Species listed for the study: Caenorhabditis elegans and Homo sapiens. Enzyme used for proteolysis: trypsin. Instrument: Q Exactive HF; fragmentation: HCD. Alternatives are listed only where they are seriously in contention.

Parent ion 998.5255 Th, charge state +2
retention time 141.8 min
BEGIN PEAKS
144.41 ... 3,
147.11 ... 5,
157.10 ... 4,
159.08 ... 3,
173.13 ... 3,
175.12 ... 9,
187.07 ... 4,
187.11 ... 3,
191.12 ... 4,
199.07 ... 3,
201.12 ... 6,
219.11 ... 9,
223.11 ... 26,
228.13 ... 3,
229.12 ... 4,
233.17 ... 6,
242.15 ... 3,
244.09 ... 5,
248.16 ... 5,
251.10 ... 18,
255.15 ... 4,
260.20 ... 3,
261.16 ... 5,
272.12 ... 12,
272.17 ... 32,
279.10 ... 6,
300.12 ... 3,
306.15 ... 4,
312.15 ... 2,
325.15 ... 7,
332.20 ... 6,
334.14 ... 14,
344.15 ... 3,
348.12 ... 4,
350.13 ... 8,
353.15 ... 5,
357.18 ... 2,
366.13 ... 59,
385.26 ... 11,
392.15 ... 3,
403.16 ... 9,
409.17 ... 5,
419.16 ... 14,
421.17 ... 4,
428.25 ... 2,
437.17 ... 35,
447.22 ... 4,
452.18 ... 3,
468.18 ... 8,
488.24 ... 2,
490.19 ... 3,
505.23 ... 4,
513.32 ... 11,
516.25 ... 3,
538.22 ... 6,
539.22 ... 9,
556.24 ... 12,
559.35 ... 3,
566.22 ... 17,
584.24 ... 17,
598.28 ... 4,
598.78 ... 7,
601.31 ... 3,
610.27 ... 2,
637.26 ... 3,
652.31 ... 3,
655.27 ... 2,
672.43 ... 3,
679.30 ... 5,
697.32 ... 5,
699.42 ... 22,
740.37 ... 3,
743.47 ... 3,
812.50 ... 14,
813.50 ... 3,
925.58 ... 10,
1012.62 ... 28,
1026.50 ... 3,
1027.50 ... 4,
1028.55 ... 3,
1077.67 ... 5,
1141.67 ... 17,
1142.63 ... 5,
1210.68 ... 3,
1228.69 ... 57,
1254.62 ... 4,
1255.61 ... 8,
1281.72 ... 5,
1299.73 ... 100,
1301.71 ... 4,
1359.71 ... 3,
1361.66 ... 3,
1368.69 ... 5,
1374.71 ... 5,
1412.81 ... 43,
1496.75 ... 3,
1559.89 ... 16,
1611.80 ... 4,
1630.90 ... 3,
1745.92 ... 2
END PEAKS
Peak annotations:
- 175.12: y1
- 272.17: y2
- 385.26: y3
- 513.32: y4
- 699.42: y5
- 812.50: y6
- 925.58: y7
- 1012.62: y8
- 1228.69: y10
- 1299.73: y11
- 1412.81: y12
- 1559.89: y13
- 251.10: b2
- 366.13: b3
- 437.17: b4
- 584.24: b5
- 697.32: b6
- 1611.80: b14
- 255.15: y2-NH3
- 1210.68: y10-H2O
- 1281.72: y11-H2O
- 348.12: b3-H2O
- 419.16: b4-H2O
- 566.22: b5-H2O
- 679.30: b6-H2O
- 223.11: a2
- 409.17: a4
- 556.24: a5
- 159.08: int(AS)
- 173.13: int(SL-CO)
- 187.07: int(DA)
- 191.12: int(AF-CO)
- 201.12: int(SL)
- 219.11: int(AF)
- 233.17: int(FI-CO)
- 242.15: int(QI)
- 261.16: int(FI)
- 279.10: int(YD)
- 332.20: int(AFI)
- 334.14: int(DAF)
- 350.13: int(YDA)
- 428.25: int(IK[+58.0055]Q)
- 447.22: int(DAFI)
Match: SYDAFIASESLIK[+58.0055]QIPR
Est. probability: 0.75